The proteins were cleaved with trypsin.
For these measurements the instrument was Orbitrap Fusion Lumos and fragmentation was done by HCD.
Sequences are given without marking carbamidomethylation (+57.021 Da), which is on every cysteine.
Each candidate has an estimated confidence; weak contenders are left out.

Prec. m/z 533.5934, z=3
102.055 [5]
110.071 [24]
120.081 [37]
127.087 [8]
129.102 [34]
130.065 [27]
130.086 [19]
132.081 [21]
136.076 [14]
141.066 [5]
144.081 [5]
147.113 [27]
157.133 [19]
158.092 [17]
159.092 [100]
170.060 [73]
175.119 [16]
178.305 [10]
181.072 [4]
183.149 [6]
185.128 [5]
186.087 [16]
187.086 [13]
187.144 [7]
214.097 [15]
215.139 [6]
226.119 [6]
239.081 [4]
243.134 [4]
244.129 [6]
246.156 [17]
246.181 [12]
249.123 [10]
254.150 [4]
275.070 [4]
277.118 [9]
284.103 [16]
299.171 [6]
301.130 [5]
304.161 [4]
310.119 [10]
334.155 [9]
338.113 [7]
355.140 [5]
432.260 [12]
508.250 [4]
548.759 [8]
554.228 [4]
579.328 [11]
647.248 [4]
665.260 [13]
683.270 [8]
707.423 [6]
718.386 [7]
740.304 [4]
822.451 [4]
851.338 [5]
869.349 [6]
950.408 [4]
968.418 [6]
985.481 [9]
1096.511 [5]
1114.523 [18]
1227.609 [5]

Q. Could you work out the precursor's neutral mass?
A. 1597.758 Da, which is the difference m/z − 1.00728 multiplied by 3.

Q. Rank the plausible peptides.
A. WNAIEM[+31.9898]DKFWVK, probability 90%

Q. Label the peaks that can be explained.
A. 102.055 imm E; 120.081 imm F; 129.102 y1-H2O; 130.086 y1-NH3; 147.113 y1; 159.092 imm W; 246.181 y2; 284.103 b2-NH3; 299.171 int(NAI); 301.130 b2; 355.140 b3-NH3; 432.260 y3; 548.759 y8-H2O++; 554.228 int(M[+31.9898]DKF); 579.328 y4; 707.423 y5; 822.451 y6; 985.481 y7; 1096.511 y8-H2O; 1114.523 y8; 1227.609 y9

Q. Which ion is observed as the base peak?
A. Identity of m/z 159.092: imm W - the immonium ion of tryptophan.